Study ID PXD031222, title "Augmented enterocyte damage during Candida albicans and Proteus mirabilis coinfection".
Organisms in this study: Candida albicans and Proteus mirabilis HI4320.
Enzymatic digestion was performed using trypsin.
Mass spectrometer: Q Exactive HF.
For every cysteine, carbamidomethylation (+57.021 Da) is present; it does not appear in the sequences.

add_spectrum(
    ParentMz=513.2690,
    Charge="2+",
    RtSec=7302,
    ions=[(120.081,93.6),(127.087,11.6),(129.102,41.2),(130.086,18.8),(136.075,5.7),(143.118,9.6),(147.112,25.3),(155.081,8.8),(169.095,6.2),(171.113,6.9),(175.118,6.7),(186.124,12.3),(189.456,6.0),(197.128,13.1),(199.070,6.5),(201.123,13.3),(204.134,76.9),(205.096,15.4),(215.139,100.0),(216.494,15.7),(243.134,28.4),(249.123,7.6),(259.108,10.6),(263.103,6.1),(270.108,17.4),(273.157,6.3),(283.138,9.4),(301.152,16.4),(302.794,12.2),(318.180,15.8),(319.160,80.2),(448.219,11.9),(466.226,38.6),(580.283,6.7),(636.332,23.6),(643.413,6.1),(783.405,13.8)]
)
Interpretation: LEFGLFN(deam)GK
Estimated confidence: 0.98
Chemical formula: C49H72N10O14
Species: Proteus mirabilis
Precursor neutral mass: 1024.523 Da
Interpreted peaks:
215.14  a2
120.08  F immonium
319.16  y3
204.13  y2
129.10  y1-H2O
466.23  y4
243.13  b2
147.11  y1
636.33  y6
130.09  y1-NH3
301.15  y3-H2O
318.18  int(FGL)
205.10  int(FG)
783.41  y7
186.12  y2-H2O
448.22  y4-H2O
143.12  int(GL-CO)
171.11  int(GL)
263.10  int(FN(deam))